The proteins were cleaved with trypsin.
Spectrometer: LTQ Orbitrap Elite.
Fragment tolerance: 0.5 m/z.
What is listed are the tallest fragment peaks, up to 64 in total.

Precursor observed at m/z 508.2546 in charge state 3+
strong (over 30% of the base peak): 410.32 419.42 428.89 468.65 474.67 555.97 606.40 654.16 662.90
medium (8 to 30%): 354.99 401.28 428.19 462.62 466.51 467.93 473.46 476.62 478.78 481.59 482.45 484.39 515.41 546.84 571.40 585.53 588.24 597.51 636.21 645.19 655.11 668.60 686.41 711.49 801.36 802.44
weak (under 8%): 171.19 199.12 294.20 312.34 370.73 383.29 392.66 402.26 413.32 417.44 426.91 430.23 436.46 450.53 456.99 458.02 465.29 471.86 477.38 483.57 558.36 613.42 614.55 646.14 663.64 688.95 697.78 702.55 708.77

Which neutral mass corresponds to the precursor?
It comes to 1521.742 Da, via (m/z − 1.00728) × 3.

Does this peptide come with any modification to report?
No reportable modification.

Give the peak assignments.
606.40: y11 2+
474.67: y13 3+
662.90: y12 2+
555.97: y10 2+
419.42: y7 2+
597.51: y11-H2O 2+
686.41: b7
711.49: y13 2+
571.40: y5 or b6
467.93: b9-H2O 2+ or y8-H2O 2+
354.99: y6 2+
476.62: y8 2+ or b9 2+
484.39: y4
312.34: b3
688.95: b13 2+
294.20: b3-H2O
171.19: a2
199.12: b2
413.32: b4

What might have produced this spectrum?
TPLTSADEHSIHSK
Probability correct: 0.99

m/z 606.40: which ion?
m/z: 606.40 | Ion: y11 2+ | Description: the last 11 residues (TSADEHSIHSK), charge 2+

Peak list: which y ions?
y4, y6, y7, y10, y11, y12 and y13.